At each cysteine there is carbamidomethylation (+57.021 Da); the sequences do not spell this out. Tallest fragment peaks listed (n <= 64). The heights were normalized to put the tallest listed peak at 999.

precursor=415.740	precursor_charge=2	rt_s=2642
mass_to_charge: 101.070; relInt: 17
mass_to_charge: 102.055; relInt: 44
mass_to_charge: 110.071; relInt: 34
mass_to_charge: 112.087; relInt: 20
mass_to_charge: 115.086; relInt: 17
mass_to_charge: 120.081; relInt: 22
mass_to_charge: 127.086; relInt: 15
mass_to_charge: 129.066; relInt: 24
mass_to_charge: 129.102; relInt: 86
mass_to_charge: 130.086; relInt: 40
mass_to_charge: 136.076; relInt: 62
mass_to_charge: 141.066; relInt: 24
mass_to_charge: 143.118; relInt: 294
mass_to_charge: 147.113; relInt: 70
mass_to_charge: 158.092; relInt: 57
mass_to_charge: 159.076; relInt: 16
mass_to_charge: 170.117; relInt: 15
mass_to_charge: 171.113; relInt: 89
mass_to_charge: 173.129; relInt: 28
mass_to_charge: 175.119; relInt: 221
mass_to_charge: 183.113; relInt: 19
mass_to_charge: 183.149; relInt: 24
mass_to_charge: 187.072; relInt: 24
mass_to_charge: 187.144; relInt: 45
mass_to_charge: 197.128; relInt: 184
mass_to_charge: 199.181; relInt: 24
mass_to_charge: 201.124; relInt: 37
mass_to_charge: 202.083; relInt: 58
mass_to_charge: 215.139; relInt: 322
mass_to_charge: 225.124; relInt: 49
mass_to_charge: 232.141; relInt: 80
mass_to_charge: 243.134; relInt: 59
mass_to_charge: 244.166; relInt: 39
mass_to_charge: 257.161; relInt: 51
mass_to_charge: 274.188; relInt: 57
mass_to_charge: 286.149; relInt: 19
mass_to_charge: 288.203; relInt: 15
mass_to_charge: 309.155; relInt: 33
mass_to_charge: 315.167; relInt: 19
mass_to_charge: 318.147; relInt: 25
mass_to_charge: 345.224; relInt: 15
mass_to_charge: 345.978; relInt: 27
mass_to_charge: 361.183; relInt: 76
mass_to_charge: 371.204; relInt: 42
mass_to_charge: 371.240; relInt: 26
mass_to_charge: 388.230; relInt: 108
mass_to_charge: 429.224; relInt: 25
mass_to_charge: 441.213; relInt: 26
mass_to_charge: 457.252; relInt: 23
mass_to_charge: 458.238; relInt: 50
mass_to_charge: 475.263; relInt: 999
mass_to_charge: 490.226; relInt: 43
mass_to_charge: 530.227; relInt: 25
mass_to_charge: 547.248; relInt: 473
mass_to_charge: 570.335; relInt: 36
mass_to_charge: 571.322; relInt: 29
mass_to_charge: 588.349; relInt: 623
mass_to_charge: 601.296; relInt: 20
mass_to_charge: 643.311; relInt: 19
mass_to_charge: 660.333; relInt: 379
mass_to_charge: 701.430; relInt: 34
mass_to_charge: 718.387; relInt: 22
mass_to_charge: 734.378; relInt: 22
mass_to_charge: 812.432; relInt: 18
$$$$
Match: ELISNVR
Probability: 99%
Mods: none; Matched intensity: 54%; Backbone bonds with an ion: 6 of 6; Order taken from the database: none
Fragment assignments:
m/z 102.055: a1
m/z 112.087: imm. R-NH3
m/z 158.092: y1-NH3
m/z 173.129: internal IS-CO
m/z 175.119: y1
m/z 183.113: internal IS-H2O
m/z 201.124: internal IS
m/z 202.083: internal SN
m/z 215.139: a2
m/z 225.124: b2-H2O
m/z 243.134: b2
m/z 257.161: y2-NH3
m/z 274.188: y2
m/z 315.167: internal ISN
m/z 371.204: y3-NH3
m/z 388.230: y3
m/z 457.252: y4-H2O
m/z 458.238: y4-NH3
m/z 475.263: y4
m/z 570.335: y5-H2O
m/z 571.322: y5-NH3
m/z 588.349: y5
m/z 701.430: y6

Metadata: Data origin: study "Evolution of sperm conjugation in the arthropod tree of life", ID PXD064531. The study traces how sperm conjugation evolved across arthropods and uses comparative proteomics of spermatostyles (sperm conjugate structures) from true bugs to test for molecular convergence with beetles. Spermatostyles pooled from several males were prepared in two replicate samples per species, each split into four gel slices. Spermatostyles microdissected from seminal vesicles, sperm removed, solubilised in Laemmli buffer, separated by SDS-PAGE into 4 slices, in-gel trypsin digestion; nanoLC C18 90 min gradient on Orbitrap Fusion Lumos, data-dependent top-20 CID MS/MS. Recorded for this sample: organism: Cuerna striata; material: spermatostyles (pooled from several males); extract: SDS-PAGE gel slice, in-gel tryptic digest; fraction: gel slice 2. Enzymatic digestion was performed using trypsin. What were the spectra measured on? Orbitrap Fusion Lumos.